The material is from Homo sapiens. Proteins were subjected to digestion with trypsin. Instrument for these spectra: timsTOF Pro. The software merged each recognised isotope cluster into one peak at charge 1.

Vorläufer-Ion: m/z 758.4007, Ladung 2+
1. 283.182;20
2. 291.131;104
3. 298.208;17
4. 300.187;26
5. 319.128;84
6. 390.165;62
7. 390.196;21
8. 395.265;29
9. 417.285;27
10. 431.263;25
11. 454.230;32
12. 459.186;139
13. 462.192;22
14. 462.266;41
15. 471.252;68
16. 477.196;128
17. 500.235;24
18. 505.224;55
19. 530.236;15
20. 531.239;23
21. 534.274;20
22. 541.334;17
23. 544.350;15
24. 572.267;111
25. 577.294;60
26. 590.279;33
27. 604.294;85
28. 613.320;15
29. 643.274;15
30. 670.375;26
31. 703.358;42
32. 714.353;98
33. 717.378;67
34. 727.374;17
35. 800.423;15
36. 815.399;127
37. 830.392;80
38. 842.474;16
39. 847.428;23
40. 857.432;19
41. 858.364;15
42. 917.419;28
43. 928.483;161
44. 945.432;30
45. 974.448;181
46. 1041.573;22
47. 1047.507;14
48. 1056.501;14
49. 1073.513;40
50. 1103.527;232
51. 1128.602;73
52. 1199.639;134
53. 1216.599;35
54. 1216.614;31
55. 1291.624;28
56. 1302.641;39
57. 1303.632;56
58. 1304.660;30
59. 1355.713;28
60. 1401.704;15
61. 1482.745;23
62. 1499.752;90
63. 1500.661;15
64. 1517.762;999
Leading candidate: LVSIGAEEIVDGN(+0.98)AK
Estimated confidence: probable, 90%
Other contenders: nothing close
Elemental formula: C65H110N16O25 | Calculated monoisotopic mass: 1514.7828 Da | Explained intensity: 15% | Taxon: Homo sapiens | Neutral mass: 1514.787 Da | Residues the ladder does not order: L1-V2, G5-A6, G12-K15
Fragment annotation:
b3: 300.187
y4: 390.196
b4-H2O: 395.265
y5: 505.224
b6: 541.334
y6: 604.294
b7: 670.375
y7: 717.378
y11: 1103.527
y12: 1216.599
y13: 1303.632